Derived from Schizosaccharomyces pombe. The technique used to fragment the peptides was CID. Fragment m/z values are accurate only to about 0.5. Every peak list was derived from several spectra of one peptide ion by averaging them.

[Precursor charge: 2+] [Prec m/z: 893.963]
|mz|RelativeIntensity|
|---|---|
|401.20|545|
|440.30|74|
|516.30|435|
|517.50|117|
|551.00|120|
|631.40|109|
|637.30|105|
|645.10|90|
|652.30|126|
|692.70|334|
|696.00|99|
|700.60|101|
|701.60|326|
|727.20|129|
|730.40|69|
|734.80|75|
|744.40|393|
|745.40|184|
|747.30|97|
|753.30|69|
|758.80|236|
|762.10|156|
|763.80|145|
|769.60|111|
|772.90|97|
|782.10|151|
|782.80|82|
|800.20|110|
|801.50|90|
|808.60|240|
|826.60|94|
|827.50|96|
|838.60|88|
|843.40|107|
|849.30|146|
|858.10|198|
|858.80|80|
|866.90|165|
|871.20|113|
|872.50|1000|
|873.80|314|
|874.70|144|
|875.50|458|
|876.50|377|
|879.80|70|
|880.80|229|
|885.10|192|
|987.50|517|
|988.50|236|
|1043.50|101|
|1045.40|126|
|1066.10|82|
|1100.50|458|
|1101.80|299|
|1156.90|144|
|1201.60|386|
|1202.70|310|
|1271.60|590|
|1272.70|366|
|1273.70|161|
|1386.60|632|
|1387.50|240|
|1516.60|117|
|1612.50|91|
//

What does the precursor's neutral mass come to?
1785.911 Da = 2 × (m/z − 1.00728).

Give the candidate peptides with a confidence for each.
GNVDEATLDKLDDILR (firm)

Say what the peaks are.
401.20 -> y3+, 516.30 -> y4+, 551.00 -> y9++, 631.40 -> y5+, 637.30 -> y11++, 701.60 -> y12++, 744.40 -> y6+, 745.40 -> y6+ M+1, 758.80 -> y13++, 800.20 -> b8+, 808.60 -> y14++, 872.50 -> y7+, 885.10 -> p-H2O++, 987.50 -> y8+, 988.50 -> y8+ M+1, 1043.50 -> b10+, 1100.50 -> y9+, 1201.60 -> y10+, 1202.70 -> y10+ M+1, 1271.60 -> b12+, 1272.70 -> y11+, 1273.70 -> y11+ M+1, 1386.60 -> b13+, 1387.50 -> b13+ M+1

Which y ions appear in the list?
y3, y4, y5, y6, y7, y8, y9, y10, y11, y12, y13 and y14.

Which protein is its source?
Pentatricopeptide repeat-containing protein 8, mitochondrial (ppr8, O94615), residues 112 to 127.

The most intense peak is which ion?
The ion at m/z 872.50 is y7+, corresponding to the last 7 residues (KLDDILR), charge 1+.

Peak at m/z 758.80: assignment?
Ion y13++ is the peak at m/z 758.80: the last 13 residues (DEATLDKLDDILR), charge 2+.